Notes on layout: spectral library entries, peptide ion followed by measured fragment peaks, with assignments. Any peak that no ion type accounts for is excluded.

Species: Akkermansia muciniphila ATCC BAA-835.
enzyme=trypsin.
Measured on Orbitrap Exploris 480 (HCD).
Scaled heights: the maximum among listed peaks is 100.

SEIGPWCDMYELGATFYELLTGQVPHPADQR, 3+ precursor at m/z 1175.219
120.081|16 immonium F
136.076|9 immonium Y
159.092|10 immonium W
189.088|10 a2
217.082|38 b2
303.177|52 y2
410.707|11 y7++
586.293|49 y5
820.406|100 y7
919.480|16 y8
1050.539|18 y19++
1051.036|33 y19++ iso1
1104.558|30 y10
1107.065|10 y20++
1107.565|22 y20++ iso1
1171.596|25 y21++
1205.620|32 y11
1253.132|17 y22++
1253.643|31 y22++ iso1
1318.680|20 y12
1376.175|11 y24++
1427.665|16 y25++
1597.755|9 y28++
Estimated probability: 0.99

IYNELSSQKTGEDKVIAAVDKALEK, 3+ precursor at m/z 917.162
129.102|55 y1-H2O
136.075|48 immonium Y
147.113|22 y1
244.093|30 NE internal
249.160|81 a2
276.155|16 y2
277.154|40 b2
357.174|19 NEL internal
391.197|29 b3
407.157|17 YNE internal
460.277|15 y4
492.245|13 a4
520.240|71 b4
588.378|39 y5
633.321|27 b5
642.898|19 y12++
797.390|17 b14++
802.463|29 y7
825.114|34 y23+++
837.928|14 b15-H2O++
838.417|21 b15-NH3++
843.969|22 y16++
846.925|65 b15++
873.502|65 y8
879.464|34 y24+++
903.469|35 b16++
911.155|30 p-H2O+++
911.485|62 p-NH3+++
944.542|99 y9
1015.561|41 y19++
1057.628|100 y10
1059.080|95 y20++
1115.627|46 y21++
1156.698|33 y11
1164.597|16 b10
1180.141|25 y22++
1181.124|23 b22++
1228.657|18 b23-H2O++
1237.162|66 y23++
1318.708|16 y24++
1465.681|17 b13
Estimated probability: 0.99

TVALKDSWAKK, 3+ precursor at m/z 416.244
129.102|100 y1-H2O
130.086|10 y1-NH3
147.113|22 y1
173.128|31 a2
201.123|5 b2
275.208|2 y2
346.246|1 y3
422.741|1 y7-H2O++
423.232|2 y7-NH3++
431.742|10 y7++
488.286|4 y8++
523.803|18 y9++
573.344|3 y10++
619.359|3 y5
716.377|2 y6-H2O
734.382|8 y6
862.482|8 y7
Estimated probability: 0.99